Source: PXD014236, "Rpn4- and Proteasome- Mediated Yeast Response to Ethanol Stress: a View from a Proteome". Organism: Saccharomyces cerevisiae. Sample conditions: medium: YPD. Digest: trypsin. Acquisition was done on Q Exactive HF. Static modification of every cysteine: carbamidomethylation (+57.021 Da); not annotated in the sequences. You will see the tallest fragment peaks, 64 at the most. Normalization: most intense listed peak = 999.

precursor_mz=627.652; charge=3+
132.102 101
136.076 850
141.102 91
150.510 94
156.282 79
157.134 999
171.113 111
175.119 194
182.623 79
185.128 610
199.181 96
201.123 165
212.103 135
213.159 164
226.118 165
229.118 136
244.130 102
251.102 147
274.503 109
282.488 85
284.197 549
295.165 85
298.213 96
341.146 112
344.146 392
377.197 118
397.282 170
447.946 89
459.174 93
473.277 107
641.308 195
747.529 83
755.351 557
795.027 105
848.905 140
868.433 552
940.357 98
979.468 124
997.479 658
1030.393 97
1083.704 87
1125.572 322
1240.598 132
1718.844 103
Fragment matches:
| m/z | ion |
|---|---|
| 157.13 | a(2) |
| 136.08 | Y immonium |
| 997.48 | y(8) |
| 185.13 | b(2) |
| 755.35 | y(6) |
| 868.43 | y(7) |
| 344.15 | int LDD |
| 1125.57 | y(9) |
| 641.31 | y(5) |
| 175.12 | y(1) |
| 201.12 | int LD-CO |
| 229.12 | int LD |
| 1240.60 | y(10) |
| 979.47 | y(8)-H2O |
| 377.20 | y(3) |
| 244.13 | int DK |
| 298.21 | b(3) |
| 459.17 | int DDLD |
Best match: ALLDDLDKELNTYAMR - high, 99%
Modifications: none; Monoisotopic mass: 1879.9350 Da; Backbone bonds with an ion: 10 of 15; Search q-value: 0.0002; Protein: Nucleolar protein 58 (NOP58, Q12499); Protein's organism: Saccharomyces cerevisiae; Observed mass: 1879.934 Da; Order not fixed by the main ion series: A1-L2, D4-L6, T12-Y13, A14-M15